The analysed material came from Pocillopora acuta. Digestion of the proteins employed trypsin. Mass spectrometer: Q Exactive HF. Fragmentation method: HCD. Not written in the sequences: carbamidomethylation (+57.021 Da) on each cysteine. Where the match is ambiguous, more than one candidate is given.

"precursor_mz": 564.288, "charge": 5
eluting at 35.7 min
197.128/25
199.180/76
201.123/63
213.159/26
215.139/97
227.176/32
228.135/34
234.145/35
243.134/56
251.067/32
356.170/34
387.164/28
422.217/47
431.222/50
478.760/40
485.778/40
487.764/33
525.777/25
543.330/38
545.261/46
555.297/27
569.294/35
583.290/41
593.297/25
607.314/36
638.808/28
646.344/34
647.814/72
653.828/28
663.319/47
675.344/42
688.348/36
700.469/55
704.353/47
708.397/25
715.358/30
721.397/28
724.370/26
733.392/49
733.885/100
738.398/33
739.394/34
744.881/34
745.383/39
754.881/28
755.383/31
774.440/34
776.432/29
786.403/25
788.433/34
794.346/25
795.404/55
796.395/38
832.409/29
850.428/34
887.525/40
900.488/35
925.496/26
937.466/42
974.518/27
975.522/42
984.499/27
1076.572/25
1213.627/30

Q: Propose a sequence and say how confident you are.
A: AFHPAHVTIYATTLEDLSEKDIMSK 99%

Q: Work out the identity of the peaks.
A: y2 (234.15), b3 (356.17), b8-H2O^2 (422.22), b8^2 (431.22), b9-H2O^2 (478.76), b9^2 (487.76), y9^2 (525.78), b10^2 (569.29), y10^2 (583.29), y5 (593.30), y11-H2O^2 (638.81), y11^2 (647.81), y12^2 (704.35), y6 (721.40), y13^2 (754.88), y13^2 iso1 (755.38), y14-H2O^2 (796.40), y7 (850.43), y8 (937.47), b9 (974.52), b18^2 (984.50)

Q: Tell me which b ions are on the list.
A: b3, b8, b9, b10 and b18.

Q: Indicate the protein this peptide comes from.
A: Coactosin-like protein (pdam_00023322, A0A3M6T500, Pocillopora damicornis), residues 291 to 315.

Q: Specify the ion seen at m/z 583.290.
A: The ion at m/z 583.290 is y10^2, corresponding to the last 10 residues (DLSEKDIMSK), charge 2+.